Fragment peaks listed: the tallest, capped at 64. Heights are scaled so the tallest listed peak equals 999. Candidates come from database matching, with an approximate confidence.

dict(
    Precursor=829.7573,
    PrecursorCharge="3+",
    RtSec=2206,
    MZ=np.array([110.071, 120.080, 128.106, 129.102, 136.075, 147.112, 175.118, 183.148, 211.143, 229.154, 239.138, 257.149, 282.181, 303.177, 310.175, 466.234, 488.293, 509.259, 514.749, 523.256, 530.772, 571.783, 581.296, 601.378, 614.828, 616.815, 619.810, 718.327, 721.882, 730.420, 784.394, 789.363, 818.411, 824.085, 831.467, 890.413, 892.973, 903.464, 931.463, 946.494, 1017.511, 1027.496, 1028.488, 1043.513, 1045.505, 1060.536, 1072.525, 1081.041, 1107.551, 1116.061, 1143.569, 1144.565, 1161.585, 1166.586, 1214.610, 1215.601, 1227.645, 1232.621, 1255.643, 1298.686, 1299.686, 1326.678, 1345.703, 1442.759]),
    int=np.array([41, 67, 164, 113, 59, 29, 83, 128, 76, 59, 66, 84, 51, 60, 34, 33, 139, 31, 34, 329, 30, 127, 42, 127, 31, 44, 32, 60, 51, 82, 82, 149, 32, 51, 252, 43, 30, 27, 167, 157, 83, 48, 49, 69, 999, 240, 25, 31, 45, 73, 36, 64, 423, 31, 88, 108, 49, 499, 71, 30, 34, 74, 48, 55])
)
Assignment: [+42.0106]-LTAGGRGEFNPLATNDTELGKQR
Confidence in the match: highly likely, 90%
Lower-ranked matches: none in contention
Formula: C105H171N33O37 | Calculated monoisotopic mass: 2486.2514 Da | Explained intensity: 89% | Bonds covered: 16 of 22
Annotation: 1045.505 is b(10), 1232.621 is y(11), 1161.585 is y(10), 523.256 is b(10)++, 831.467 is y(7), 1060.536 is y(9), 931.463 is b(9), 128.106 is a(1), 946.494 is y(8), 488.293 is y(4), 183.148 is PL-CO internal, 571.783 is b(11)++, 601.378 is y(5), 1215.601 is y(11)-NH3, 1214.610 is y(11)-H2O, 257.149 is b(2), 175.118 is y(1), 1017.511 is a(10), 730.420 is y(6), 784.394 is b(8), 211.143 is PL internal, 1326.678 is b(13), 1116.061 is y(21)++, 1255.643 is b(12), 1043.513 is y(9)-NH3, 120.080 is imm(F), 239.138 is b(2)-H2O, 1144.565 is y(10)-NH3, 303.177 is y(2), 229.154 is a(2), 1442.759 is y(13), 824.085 is p-NH3+++, 721.882 is y(13)++, 282.181 is PLA internal, 1028.488 is b(10)-NH3, 1227.645 is a(12), 1027.496 is b(10)-H2O, 1345.703 is y(12), 1107.551 is y(21)-NH3++, 616.815 is y(11)++, 581.296 is y(10)++, 1143.569 is y(10)-H2O, 310.175 is b(3)-H2O, 1299.686 is a(13) isotope, 466.234 is b(9)++, 619.810 is b(12)-NH3++, 1166.586 is y(22)++, 530.772 is y(9)++, 1298.686 is a(13), 903.464 is a(9)

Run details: Organism of origin: Prevotella intermedia ATCC 25611 = DSM 20706. Experimental condition: strain: ATCC 25611; medium: brain-heart infusion and tryptic soy broth with hemin, vitamin K and cysteine; time: 24 h growth. Protease used: trypsin. The measurements were made on Orbitrap Fusion Lumos.